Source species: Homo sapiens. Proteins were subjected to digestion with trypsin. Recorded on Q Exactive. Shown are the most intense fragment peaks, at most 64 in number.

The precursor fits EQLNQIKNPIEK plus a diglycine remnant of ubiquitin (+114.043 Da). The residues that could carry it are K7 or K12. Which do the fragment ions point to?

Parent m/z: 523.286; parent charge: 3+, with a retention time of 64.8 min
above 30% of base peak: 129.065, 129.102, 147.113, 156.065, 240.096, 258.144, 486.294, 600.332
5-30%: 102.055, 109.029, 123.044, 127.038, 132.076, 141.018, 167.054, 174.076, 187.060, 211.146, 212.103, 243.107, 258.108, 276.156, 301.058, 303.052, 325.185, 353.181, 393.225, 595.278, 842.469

The modification must be on K7, not on K12, to fit y1 at 147.113, y2 at 276.156 and y4 at 486.294. Result: site K7, EQLNQIK[GG]NPIEK.

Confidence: 99%
Annotated peaks: 147.11 [y1], 276.16 [y2], 486.29 [y4], 600.33 [y5], 842.47 [y6], 258.11 [b2], 129.10 [y1-H2O], 258.14 [y2-H2O], 240.10 [b2-H2O], 353.18 [b3-H2O], 595.28 [b5-H2O], 102.06 [a1], 212.10 [internal-NP], 243.11 [internal-NQ], 325.19 [internal-NPI]